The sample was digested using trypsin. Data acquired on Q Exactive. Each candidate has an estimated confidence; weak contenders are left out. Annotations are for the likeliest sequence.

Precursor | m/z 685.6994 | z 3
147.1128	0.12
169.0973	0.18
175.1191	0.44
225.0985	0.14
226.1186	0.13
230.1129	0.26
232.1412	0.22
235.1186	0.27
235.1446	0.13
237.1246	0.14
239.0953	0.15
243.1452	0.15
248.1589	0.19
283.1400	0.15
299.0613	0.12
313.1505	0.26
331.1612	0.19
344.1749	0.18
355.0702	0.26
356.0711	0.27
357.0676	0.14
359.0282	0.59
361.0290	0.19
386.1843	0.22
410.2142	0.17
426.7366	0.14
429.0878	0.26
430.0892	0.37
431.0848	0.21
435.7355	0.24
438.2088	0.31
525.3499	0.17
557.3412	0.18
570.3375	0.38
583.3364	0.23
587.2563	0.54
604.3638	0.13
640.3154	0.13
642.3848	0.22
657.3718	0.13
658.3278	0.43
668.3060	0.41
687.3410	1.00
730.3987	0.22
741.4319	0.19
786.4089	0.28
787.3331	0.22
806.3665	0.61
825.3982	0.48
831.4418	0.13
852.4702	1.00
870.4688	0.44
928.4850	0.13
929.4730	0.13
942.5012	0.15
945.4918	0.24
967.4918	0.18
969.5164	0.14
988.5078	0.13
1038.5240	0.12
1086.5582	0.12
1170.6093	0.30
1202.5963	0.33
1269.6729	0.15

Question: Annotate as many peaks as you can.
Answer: 175.1191 y1; 232.1412 y2; 687.3410 y7; 344.1749 y7 2+; 786.4089 y8; 942.5012 y10; 1086.5582 y12; 525.3499 b5; 741.4319 b7; 870.4688 b8; 435.7355 b8 2+; 1170.6093 b12; 1269.6729 b13; 852.4702 b8-H2O; 426.7366 b8-H2O 2+

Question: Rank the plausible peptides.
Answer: RVVAVTDEVGSGVVPATADGR
Confidence: high, 99%

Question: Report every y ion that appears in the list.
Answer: y1, y2, y7, y8, y10 and y12.

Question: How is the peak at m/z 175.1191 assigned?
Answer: m/z: 175.1191 | Ion: y1 | Description: the last residue (R), charge 1+

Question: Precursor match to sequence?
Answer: The calculated m/z is 685.6992, so the error is +0.4 ppm.

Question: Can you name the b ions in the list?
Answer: b5, b7, b8, b12 and b13.